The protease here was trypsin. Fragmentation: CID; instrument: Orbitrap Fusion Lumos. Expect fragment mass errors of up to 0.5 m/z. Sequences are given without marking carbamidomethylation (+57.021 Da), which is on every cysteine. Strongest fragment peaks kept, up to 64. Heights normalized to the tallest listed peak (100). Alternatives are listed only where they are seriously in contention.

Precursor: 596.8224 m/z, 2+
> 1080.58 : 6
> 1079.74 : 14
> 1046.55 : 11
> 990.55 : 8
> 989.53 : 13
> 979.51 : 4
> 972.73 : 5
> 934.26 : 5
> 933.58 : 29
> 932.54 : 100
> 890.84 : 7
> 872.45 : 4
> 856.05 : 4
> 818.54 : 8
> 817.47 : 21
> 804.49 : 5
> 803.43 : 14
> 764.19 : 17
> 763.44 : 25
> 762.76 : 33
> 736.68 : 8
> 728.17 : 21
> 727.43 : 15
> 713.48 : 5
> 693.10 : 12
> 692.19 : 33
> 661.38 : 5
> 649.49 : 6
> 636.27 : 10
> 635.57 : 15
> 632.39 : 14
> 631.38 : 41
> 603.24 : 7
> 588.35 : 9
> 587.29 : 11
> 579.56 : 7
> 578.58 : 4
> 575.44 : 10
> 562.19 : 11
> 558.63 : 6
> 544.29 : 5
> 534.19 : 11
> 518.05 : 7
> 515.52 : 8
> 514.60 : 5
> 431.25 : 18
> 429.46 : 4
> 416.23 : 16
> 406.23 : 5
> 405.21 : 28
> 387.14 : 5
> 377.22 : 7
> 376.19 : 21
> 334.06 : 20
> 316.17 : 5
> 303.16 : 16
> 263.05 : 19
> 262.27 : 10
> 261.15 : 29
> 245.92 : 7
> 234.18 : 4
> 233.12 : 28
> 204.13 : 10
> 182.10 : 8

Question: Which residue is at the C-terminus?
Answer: That is lysine (K).

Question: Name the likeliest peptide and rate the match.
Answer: IFDWSLQVGK - firm

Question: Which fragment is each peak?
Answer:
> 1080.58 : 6 ?
> 1079.74 : 14 ?
> 1046.55 : 11 b9
> 990.55 : 8 b8 13C
> 989.53 : 13 b8
> 979.51 : 4 ?
> 972.73 : 5 ?
> 934.26 : 5 ?
> 933.58 : 29 y8 13C
> 932.54 : 100 y8
> 890.84 : 7 ?
> 872.45 : 4 b7-H2O
> 856.05 : 4 ?
> 818.54 : 8 y7 13C
> 817.47 : 21 y7
> 804.49 : 5 ?
> 803.43 : 14 ?
> 764.19 : 17 ?
> 763.44 : 25 ?
> 762.76 : 33 ?
> 736.68 : 8 ?
> 728.17 : 21 ?
> 727.43 : 15 ?
> 713.48 : 5 ?
> 693.10 : 12 ?
> 692.19 : 33 ?
> 661.38 : 5 ?
> 649.49 : 6 ?
> 636.27 : 10 ?
> 635.57 : 15 ?
> 632.39 : 14 y6 13C
> 631.38 : 41 y6
> 603.24 : 7 ?
> 588.35 : 9 ?
> 587.29 : 11 ?
> 579.56 : 7 ?
> 578.58 : 4 ?
> 575.44 : 10 ?
> 562.19 : 11 b4
> 558.63 : 6 ?
> 544.29 : 5 ?
> 534.19 : 11 a4
> 518.05 : 7 ?
> 515.52 : 8 ?
> 514.60 : 5 ?
> 431.25 : 18 y4
> 429.46 : 4 ?
> 416.23 : 16 ?
> 406.23 : 5 ?
> 405.21 : 28 ?
> 387.14 : 5 ?
> 377.22 : 7 b3 13C
> 376.19 : 21 b3
> 334.06 : 20 ?
> 316.17 : 5 y6 2+
> 303.16 : 16 y3
> 263.05 : 19 ?
> 262.27 : 10 ?
> 261.15 : 29 b2
> 245.92 : 7 ?
> 234.18 : 4 ?
> 233.12 : 28 a2
> 204.13 : 10 y2
> 182.10 : 8 ?

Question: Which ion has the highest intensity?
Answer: m/z: 932.54 | Ion: y8 | Description: the last 8 residues (DWSLQVGK), charge 1+

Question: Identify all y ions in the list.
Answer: y2, y3, y4, y6, y7 and y8.